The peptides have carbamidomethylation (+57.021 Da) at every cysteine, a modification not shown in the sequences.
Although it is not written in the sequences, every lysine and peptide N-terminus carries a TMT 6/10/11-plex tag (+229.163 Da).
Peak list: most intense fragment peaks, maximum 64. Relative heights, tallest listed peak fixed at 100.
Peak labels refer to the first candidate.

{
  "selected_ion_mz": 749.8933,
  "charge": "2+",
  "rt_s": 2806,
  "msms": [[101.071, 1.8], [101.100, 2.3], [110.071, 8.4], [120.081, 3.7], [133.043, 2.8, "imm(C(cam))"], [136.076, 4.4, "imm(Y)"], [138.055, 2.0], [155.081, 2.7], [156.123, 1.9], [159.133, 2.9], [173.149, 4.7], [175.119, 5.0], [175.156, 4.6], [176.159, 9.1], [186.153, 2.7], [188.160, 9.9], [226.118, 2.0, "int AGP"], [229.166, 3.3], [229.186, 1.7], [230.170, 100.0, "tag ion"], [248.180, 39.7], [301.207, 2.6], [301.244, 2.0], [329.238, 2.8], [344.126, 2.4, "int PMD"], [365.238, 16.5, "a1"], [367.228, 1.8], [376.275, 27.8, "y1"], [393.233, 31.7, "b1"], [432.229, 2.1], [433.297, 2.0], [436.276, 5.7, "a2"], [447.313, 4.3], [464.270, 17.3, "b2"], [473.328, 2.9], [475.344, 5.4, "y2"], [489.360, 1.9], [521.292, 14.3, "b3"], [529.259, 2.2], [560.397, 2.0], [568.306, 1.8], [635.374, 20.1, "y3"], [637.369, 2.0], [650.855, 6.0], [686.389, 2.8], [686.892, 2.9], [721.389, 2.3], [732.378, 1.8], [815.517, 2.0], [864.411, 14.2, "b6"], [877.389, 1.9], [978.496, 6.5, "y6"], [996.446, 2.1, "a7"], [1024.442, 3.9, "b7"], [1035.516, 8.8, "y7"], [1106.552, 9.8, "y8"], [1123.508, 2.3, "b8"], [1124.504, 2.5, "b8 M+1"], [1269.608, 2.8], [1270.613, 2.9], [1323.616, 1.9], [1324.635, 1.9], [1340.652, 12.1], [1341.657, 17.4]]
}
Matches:
  YAGPMDCVK | 0.99
Chemical formula: C60[13C]8H109N13[15N]2O18S2
Precursor error: -0.3 ppm
Intensity explained: 61%
Bond coverage: 6 of 8
Precursor neutral mass: 1497.772 Da
Residues the ladder does not order: P4-D6

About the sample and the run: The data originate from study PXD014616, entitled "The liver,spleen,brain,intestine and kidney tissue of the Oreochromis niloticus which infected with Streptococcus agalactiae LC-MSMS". Species: Oreochromis niloticus niloticus. Recorded for this sample: fraction: 10. Digestion enzyme: trypsin. Fragmentation was carried out by HCD, with Q Exactive as the instrument.